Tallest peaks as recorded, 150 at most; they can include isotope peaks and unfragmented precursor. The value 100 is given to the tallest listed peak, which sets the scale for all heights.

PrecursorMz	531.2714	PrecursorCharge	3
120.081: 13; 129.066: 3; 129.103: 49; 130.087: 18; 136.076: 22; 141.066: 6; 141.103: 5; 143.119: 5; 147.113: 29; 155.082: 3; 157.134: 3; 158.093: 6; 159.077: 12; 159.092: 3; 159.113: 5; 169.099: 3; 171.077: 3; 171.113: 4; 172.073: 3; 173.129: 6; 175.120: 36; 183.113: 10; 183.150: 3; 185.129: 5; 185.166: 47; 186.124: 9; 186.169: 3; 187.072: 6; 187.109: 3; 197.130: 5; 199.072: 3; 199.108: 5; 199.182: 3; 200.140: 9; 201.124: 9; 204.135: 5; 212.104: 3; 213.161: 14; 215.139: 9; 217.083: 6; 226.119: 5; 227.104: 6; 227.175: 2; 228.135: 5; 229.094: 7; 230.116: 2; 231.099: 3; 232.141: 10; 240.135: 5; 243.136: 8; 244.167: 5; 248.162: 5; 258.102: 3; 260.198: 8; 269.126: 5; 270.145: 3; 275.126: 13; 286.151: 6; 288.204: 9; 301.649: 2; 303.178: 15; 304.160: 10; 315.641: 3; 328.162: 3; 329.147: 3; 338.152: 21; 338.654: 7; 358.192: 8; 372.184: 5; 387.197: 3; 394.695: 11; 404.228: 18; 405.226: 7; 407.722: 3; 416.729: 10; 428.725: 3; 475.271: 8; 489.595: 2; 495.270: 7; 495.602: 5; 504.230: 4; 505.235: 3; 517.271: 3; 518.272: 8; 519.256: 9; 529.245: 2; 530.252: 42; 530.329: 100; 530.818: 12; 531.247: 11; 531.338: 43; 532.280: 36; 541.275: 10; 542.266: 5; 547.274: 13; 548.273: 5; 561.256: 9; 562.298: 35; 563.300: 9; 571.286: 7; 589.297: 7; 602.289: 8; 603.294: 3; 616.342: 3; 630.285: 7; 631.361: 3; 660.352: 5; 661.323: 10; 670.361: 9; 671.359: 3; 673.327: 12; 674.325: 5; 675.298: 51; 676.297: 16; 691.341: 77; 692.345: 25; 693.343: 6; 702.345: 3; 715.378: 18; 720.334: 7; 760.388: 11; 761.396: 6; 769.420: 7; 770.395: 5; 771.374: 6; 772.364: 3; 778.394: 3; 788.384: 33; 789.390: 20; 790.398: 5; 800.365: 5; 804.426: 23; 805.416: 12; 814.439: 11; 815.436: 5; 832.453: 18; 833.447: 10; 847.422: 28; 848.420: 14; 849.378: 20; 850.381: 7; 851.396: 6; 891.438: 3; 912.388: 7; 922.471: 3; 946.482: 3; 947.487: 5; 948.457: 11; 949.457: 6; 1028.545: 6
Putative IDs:
1) HHSAAGNLIESATQR (very strong, 99%)
Mods: none
Precursor error: +3.8 ppm
Share of listed intensity explained: 31%
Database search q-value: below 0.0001
Observed mass: 1590.792 Da
Residues whose order the peaks leave open: S3-A5, S11-A12
Annotated peaks: [(158.093, "y1-NH3+"), (175.120, "y1+"), (212.104, "int SAA-H2O"), (230.116, "int SAA"), (275.126, "b2+"), (286.151, "y2-NH3+"), (303.178, "y2+"), (329.147, "b7-H2O++"), (338.152, "b7++"), (338.654, "b7++ 13C"), (387.197, "y3-NH3+"), (394.695, "b8++"), (404.228, "y3+"), (504.230, "b5+"), (505.235, "b5+ 13C"), (561.256, "b6+"), (562.298, "y5+"), (563.300, "y5+ 13C"), (673.327, "y6-H2O+"), (674.325, "y6-H2O+ 13C"), (675.298, "b7+"), (676.297, "b7+ 13C"), (691.341, "y6+"), (692.345, "y6+ 13C"), (693.343, "y6+ 13C2"), (760.388, "a8+"), (761.396, "a8+ 13C"), (788.384, "b8+"), (789.390, "b8+ 13C"), (790.398, "b8+ 13C2"), (804.426, "y7+")]

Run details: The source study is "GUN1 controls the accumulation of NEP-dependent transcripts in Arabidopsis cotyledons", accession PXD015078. organism=Arabidopsis thaliana. Experimental condition: strain: Col-0; genotype: wild type; material: seedlings (cotyledons); treatment: none (no lincomycin); time: 6 days after sowing; extract: soluble protein fraction. The digest was prepared with trypsin. What were the spectra measured on? Q Exactive.